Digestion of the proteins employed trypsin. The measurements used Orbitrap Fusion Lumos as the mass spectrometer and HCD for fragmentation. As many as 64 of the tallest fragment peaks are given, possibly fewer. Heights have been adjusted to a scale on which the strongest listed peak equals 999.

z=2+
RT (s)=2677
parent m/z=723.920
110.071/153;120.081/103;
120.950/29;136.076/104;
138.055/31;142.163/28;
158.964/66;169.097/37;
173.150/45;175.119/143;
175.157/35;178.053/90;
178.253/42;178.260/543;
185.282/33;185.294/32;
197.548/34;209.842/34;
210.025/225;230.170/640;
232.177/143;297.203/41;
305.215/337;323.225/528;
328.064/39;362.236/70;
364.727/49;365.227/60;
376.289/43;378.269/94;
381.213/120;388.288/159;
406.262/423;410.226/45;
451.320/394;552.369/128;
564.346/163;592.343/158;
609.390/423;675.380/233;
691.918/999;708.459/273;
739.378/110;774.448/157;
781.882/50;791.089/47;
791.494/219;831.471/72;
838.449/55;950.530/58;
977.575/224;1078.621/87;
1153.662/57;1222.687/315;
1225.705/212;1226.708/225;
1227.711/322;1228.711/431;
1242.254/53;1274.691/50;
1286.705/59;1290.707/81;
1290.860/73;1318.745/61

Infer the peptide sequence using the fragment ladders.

The neutral mass is 1445.825 Da for the 2+ precursor at m/z 723.920.

Reading from the C-terminal end, the y series starts at water plus a proton (19.018):
y1 451.320: +432.302 = K(+304.21)
y2 552.369: +101.049 = T
y3 609.390: +57.021 = G
y4 708.459: +99.069 = V
From the final y ion to the whole peptide (MH+): 738.37 = an unresolved gap

b series | from N-terminus | start H+ (1.007):
b1 406.262: +405.255 = T with the terminal +304.21
b2 592.343: +186.081 = W
b3 739.378: +147.035 = M(+15.99)
b4 838.449: +99.071 = V
From the last b ion to the whole peptide (MH+ - H2O): 590.37 = an unresolved gap

Peptide match [TMTpro]-TWM[Oxidation]VGTK[TMTpro]; calc. mass 1445.820 Da.

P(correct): 0.99
Peak identities:
305.22  cleaved tag
378.27  a1
406.26  b1
451.32  y1
552.37  y2
564.35  a2
592.34  b2
609.39  y3
675.38  b3-CH4SO
691.92  precursor-CH4SO^2
708.46  y4
739.38  b3
774.45  b4-CH4SO
791.49  y5-CH4SO
831.47  b5-CH4SO
838.45  b4
977.58  y6-CH4SO